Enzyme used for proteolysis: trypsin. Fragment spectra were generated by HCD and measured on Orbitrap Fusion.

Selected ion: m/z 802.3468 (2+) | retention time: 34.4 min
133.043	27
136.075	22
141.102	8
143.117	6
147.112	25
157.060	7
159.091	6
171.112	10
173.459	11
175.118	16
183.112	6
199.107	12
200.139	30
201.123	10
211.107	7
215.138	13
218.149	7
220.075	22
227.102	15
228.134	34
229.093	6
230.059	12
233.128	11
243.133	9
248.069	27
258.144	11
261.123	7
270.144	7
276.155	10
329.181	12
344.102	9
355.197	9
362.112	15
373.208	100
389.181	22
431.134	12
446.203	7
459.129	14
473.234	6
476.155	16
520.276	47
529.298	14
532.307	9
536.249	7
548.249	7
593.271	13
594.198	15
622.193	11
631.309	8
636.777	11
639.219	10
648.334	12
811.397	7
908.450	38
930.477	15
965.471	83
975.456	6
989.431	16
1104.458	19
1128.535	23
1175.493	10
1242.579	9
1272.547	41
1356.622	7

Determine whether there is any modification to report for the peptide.
Yes. Present: carbamidomethylation on C1.

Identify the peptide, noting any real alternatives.
C[+57.0215]SNNYGPYQFPEK
Reliability: confident, 99%

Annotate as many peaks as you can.
147.112 -> y1 | 276.155 -> y2 | 373.208 -> y3 | 520.276 -> y4 | 648.334 -> y5 | 811.397 -> y6 | 908.450 -> y7 | 965.471 -> y8 | 1128.535 -> y9 | 1242.579 -> y10 | 1356.622 -> y11 | 248.069 -> b2 | 362.112 -> b3 | 476.155 -> b4 | 639.219 -> b5 | 258.144 -> y2-H2O | 355.197 -> y3-H2O | 631.309 -> y5-NH3 | 230.059 -> b2-H2O | 344.102 -> b3-H2O | 459.129 -> b4-NH3 | 622.193 -> b5-NH3 | 133.043 -> a1 | 220.075 -> a2 | 199.107 -> internal PE-CO | 227.102 -> internal PE | 229.093 -> internal NN | 233.128 -> internal PY-CO | 261.123 -> internal PY | 389.181 -> internal PYQ | 446.203 -> internal GPYQ | 536.249 -> internal PYQF | 136.075 -> imm. Y